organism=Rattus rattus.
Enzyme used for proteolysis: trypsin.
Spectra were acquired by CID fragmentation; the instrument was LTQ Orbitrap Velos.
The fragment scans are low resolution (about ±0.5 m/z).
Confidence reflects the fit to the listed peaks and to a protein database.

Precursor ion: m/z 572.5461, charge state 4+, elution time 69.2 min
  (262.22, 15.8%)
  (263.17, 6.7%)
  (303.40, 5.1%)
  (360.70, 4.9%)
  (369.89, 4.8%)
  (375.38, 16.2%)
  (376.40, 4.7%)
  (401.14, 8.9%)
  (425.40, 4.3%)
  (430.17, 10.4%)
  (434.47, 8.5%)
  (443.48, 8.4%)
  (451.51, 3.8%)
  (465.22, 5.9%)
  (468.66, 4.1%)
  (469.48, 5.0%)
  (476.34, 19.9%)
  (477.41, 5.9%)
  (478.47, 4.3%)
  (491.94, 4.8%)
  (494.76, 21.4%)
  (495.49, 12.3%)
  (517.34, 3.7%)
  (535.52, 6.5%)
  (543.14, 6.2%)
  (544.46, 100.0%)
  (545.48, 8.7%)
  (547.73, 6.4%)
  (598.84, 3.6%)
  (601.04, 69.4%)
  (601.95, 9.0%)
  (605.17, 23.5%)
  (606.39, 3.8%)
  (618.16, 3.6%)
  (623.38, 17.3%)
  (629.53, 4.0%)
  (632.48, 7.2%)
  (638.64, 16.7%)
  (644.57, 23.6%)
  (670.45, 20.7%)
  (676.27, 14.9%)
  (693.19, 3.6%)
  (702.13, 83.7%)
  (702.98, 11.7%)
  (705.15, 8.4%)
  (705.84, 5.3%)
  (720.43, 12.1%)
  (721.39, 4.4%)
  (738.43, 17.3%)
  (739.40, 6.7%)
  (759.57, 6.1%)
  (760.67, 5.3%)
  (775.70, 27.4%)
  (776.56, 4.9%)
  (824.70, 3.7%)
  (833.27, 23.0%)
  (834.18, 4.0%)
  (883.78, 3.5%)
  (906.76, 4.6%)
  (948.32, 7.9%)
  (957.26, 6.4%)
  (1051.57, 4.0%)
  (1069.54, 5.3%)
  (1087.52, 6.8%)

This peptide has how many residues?
It has 18 residues.

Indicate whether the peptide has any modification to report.
Yes, list an iTRAQ 8-plex tag on the N-terminus and oxidation on M14.

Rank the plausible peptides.
1. [iTRAQ8plex]-GGGDRLQVISDFDM[Oxidation]TLSR - 0.99

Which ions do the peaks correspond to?
262.22 → y2
375.38 → y3
376.40 → y3 13C
443.48 → y7²⁺
476.34 → y4 or b3
494.76 → b7²⁺
544.46 → y9²⁺ or b8²⁺
601.04 → y10²⁺ or b9²⁺
623.38 → y5
644.57 → b10²⁺
702.13 → b11²⁺
720.43 → y6-H2O
738.43 → y6
739.40 → y6 13C
775.70 → b12²⁺
833.27 → b13²⁺
957.26 → b15²⁺
1087.52 → y9

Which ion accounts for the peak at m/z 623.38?
The ion y5 accounts for m/z 623.38: the last 5 residues (MTLSR), charge 1+.

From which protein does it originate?
7-methylguanosine phosphate-specific 5'-nucleotidase (Nt5c3b, Q6AYP7, Rattus norvegicus), residues 31 to 48; the same sequence is also encoded elsewhere (other genes: 1).

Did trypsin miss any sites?
Missed after R5; count 1.